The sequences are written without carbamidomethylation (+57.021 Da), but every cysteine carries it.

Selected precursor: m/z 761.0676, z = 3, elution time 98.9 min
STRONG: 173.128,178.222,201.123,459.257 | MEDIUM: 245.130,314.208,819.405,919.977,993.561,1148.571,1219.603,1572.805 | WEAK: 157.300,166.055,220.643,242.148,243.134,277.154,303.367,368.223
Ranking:
1. SLLEPFVYLASK(gg)MTQPQSK, highly likely
Modifications: a diglycine remnant of ubiquitin on K12 | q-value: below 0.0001 | Protein match: NF-kappa-B inhibitor-interacting Ras-like protein 2 (NKIRAS2, Q9NYR9) | Position in protein: 156-174 | Neutral mass: 2280.181 Da
Marked peaks:
173.128 a2
201.123 b2
243.134 int(LE)
245.130 int(PF)
277.154 int(YL)
314.208 b3
459.257 y4
819.405 y7
919.977 y15^2
1148.571 y9
1219.603 y10

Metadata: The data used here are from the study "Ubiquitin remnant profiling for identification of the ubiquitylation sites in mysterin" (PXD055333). Origin (species): Homo sapiens. Sample details: strain: HEK293T; material: cells; genotype: mysterin wild type overexpression; extract: K-ε-GG ubiquitin remnant peptide enrichment. The digest was prepared with trypsin. Precursors were fragmented using HCD; instrument: Orbitrap Fusion Lumos.